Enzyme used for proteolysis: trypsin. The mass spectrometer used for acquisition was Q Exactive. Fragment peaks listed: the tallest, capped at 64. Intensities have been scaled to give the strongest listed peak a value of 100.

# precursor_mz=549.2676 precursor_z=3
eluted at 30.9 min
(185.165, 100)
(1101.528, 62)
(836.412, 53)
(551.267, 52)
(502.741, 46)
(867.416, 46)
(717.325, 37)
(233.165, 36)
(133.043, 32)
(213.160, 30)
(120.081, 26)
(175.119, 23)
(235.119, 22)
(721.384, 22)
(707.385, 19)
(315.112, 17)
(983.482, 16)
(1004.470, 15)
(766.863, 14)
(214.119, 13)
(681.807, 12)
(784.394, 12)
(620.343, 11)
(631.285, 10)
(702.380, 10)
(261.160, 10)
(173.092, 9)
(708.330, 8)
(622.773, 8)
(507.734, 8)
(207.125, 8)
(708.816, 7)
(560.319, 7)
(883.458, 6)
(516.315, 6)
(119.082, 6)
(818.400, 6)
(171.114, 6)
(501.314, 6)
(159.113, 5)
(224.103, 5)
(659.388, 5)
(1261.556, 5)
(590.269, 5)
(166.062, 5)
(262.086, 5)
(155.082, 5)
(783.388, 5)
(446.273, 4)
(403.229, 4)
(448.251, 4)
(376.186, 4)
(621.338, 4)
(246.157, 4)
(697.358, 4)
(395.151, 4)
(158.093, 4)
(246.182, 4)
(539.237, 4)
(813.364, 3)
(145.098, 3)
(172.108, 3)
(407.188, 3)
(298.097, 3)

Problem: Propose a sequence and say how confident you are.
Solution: IVATC(+57.02)PHC(+57.02)FNSLAR, 99%

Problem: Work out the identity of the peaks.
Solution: imm. F 120.081; imm. C(cam) 133.043; int(AT-CO) 145.098; int(AT-H2O) 155.082; y1-NH3 158.093; int(VA) 171.114; int(AT) 173.092; y1 175.119; a2 185.165; int(PH-CO) 207.125; b2 213.160; int(PH) 235.119; y2 246.157; int(TC(+57.02)) 262.086; int(HC(+57.02)) 298.097; int(C(+57.02)PH) 395.151; y4 446.273; y8++ 502.741; y9++ 551.267; y5 560.319; y10-NH3++ 622.773; y10++ 631.285; y11++ 681.807; y6 707.385; y12-NH3++ 708.816; y12++ 717.325; y13++ 766.863; y7 867.416; y8 1004.470; y9 1101.528; y10 1261.556
Apparently also in the isolation window: SVHHEPGSLADIVER (3+), giving y3 403.229; y4 516.315; b5 590.269; y6 702.380